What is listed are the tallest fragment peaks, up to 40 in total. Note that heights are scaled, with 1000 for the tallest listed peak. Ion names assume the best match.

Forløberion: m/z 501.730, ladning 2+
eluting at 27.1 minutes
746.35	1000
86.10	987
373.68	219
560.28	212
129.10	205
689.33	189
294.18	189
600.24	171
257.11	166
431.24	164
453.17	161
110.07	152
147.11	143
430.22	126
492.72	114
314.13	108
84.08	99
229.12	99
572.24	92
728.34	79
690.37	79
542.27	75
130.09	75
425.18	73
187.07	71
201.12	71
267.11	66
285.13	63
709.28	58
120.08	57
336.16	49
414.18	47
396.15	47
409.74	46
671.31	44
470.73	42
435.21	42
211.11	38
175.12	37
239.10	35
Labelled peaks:
- 84.08: Imm-K-NH3
- 86.10: Imm-L/I
- 110.07: Imm-H
- 120.08: Imm-F
- 129.10: y1-H2O+
- 130.09: y1-NH3+
- 147.11: y1+
- 187.07: GE internal
- 229.12: a2+
- 239.10: b2-H2O+
- 257.11: b2+
- 267.11: EH internal
- 285.13: HF internal
- 294.18: y2+
- 314.13: b3+
- 336.16: y5-H2O++
- 373.68: y6++
- 414.18: EHF internal
- 430.22: y7++
- 431.24: y3+
- 453.17: GEEH internal
- 492.72: parent-H2O++
- 542.27: y4-H2O+
- 560.28: y4+
- 671.31: y5-H2O+
- 709.28: b6+
- 728.34: y6-H2O+
- 746.35: y6+
Best hit: (+27.99)-DLGEEHFK
Assignment confidence: very likely
Alternatives: none
Modifications: formylation on the N-terminus; Theoretical neutral mass: 1001.4454 Da; Explained intensity: 84%; Bonds covered: 7 of 7; From protein: Albumin (ALB, P02769); Neutral mass: 1001.445 Da; Order not shown by the fragments: none

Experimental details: The sample is from Mus musculus. Sample details: material: keratinocytes; genotype: Cre-inducible TurboID-MAP3K1 transgenic. Digestion: trypsin. For these measurements the instrument was Orbitrap Eclipse and fragmentation was done by HCD.